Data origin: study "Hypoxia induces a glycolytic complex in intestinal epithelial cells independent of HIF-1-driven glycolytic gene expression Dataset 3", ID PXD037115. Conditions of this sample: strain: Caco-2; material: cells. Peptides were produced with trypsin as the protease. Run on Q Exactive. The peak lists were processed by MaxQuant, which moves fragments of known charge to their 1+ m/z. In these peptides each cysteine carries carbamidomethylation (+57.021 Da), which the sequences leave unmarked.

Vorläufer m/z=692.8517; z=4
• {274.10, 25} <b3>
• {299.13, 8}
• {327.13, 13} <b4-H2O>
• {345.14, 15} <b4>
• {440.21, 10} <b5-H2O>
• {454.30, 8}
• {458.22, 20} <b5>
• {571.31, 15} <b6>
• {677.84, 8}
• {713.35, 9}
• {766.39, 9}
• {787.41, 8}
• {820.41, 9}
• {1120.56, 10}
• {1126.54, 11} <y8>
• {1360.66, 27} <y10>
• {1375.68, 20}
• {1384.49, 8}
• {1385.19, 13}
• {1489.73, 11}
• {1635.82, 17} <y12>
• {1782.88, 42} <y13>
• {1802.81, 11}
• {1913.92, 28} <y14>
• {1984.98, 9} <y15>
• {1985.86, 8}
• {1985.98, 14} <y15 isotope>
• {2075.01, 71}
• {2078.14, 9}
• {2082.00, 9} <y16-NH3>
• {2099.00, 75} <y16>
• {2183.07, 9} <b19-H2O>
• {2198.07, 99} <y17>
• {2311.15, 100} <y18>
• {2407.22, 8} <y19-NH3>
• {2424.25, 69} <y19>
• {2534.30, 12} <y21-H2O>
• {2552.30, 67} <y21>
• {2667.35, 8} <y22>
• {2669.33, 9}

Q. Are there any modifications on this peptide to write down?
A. No reportable modification.

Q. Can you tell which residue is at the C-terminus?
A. K (lysine).

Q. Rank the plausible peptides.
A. TDGALLVNAMFFKPHWDEKFHHK
Estimated confidence: secure, 99%

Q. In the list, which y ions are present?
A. y8, y10, y12, y13, y14, y15, y16, y17, y18, y19, y21 and y22.

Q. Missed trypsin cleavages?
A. Uncut after K19; total 1.

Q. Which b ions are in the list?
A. b3, b4, b5 and b6.